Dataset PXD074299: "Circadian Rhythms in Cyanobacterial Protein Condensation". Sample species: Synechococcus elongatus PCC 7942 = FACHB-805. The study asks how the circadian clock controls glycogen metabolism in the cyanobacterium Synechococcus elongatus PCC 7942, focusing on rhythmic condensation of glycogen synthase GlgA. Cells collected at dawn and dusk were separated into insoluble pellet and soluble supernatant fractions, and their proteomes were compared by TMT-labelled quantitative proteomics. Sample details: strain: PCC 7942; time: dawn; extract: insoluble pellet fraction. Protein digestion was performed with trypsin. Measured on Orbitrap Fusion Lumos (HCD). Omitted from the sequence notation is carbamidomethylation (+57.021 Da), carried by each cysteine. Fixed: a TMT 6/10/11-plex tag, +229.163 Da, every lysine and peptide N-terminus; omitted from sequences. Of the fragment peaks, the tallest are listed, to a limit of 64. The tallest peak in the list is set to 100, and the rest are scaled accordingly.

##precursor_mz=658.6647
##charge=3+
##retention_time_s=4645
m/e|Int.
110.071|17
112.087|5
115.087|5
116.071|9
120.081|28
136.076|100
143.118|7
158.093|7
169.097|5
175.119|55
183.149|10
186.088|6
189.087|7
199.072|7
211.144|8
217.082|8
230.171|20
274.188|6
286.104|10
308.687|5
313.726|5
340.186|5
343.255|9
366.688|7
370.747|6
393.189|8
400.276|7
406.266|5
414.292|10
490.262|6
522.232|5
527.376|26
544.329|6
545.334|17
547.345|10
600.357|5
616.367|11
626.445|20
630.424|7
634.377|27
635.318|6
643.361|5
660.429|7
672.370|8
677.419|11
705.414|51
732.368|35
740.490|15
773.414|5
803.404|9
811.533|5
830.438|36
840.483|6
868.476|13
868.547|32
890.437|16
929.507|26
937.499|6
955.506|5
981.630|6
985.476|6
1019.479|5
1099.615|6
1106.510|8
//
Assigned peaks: 175.119 (y1) | 393.189 (y2) | 522.232 (y3) | 635.318 (y4) | 732.368 (y5) | 366.688 (y5^2+) | 803.404 (y6) | 890.437 (y7) | 1019.479 (y8) | 1106.510 (y9) | 343.255 (b1) | 400.276 (b2) | 547.345 (b3) | 634.377 (b4) | 705.414 (b5) | 868.476 (b6) | 955.506 (b7) | 158.093 (y1-NH3) | 616.367 (b4-H2O) | 937.499 (b7-H2O) | 677.419 (a5) | 840.483 (a6) | 169.097 (internal AP) | 183.149 (internal PL-CO) | 189.087 (internal SE-CO) | 199.072 (internal SE-H2O) | 211.144 (internal PL) | 217.082 (internal SE) | 340.186 (internal PLE) | 112.087 (immonium R-NH3) | 120.081 (immonium F) | 136.076 (immonium Y) | 230.171 (intact tag)
Rank 1: LGFSAYSESAPLEW[Dioxidation]R
Match confidence: good
Elemental formula: C87[13C]4H133N20[15N]O28 | Calculated monoisotopic mass: 1972.9733 Da | Mass error: -0.5 ppm | Explained intensity: 61% | Bond coverage: 14 of 14 | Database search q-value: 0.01